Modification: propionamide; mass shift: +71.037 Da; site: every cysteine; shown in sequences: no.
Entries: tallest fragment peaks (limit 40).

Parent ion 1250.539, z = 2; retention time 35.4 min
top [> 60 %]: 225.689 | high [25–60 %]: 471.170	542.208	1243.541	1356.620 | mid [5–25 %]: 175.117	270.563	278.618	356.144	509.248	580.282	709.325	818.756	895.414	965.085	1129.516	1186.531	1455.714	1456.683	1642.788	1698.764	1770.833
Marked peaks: 175.117: y(1), 356.144: int. PEE, 471.170: int. PEED, 509.248: y(4), 542.208: int. PEEDA, 580.282: y(5), 709.325: y(6), 895.414: y(7), 1129.516: y(9), 1186.531: y(10), 1243.541: y(11), 1356.620: y(12), 1455.714: y(13), 1698.764: y(16)
Proposed peptide: [Acetyl]-M[Oxidation]APEEDAGGEVLGGSFWEAGNYR, probability 99%
PTMs: acetylation on the N-terminus and oxidation on M1
Calculated mass: 2499.0649 Da
Intensity explained: 61%
Cleavages seen: 11 of 22
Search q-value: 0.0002
Organism: Mus musculus
Stretches of unproven order: M1-A7, G8-E10, S15-F16, G20-Y22

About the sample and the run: The biological source of the sample is Mus musculus. Experimental condition: strain: C2C12A2 myoblast subclone; material: small extracellular vesicles (exosomes) from culture supernatant; extract: ultracentrifugation exosome pellet, SDS-PAGE in-gel trypsin digest. Protein cleavage by trypsin. Acquisition details: instrument Orbitrap Exploris 240, fragmentation HCD.